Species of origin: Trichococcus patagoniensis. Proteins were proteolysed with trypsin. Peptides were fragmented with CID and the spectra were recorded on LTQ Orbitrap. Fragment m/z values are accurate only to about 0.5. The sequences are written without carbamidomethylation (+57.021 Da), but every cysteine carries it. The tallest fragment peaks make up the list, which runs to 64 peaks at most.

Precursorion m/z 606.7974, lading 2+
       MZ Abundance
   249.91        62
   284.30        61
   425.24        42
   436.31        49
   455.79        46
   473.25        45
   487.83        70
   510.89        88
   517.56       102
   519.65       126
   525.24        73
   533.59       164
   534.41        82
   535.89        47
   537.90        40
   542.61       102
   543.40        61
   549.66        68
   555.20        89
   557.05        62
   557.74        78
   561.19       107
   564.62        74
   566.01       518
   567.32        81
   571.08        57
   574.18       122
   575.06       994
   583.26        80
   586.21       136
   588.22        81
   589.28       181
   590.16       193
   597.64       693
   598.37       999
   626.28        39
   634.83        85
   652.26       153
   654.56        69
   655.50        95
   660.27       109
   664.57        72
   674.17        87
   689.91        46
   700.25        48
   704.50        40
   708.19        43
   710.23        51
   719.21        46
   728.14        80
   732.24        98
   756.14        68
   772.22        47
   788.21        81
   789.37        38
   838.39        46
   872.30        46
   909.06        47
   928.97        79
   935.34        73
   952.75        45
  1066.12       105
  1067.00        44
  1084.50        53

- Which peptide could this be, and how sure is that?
  NYM(+15.99)KVNYHK, high

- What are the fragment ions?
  {"597.64": "prec-H2O²⁺", "652.26": "b5", "660.27": "y5", "561.19": "y4", "788.21": "y6", "935.34": "y7", "549.66": "y8²⁺", "249.91": "a2", "284.30": "y2", "425.24": "b3", "789.37": "y6 iso1"}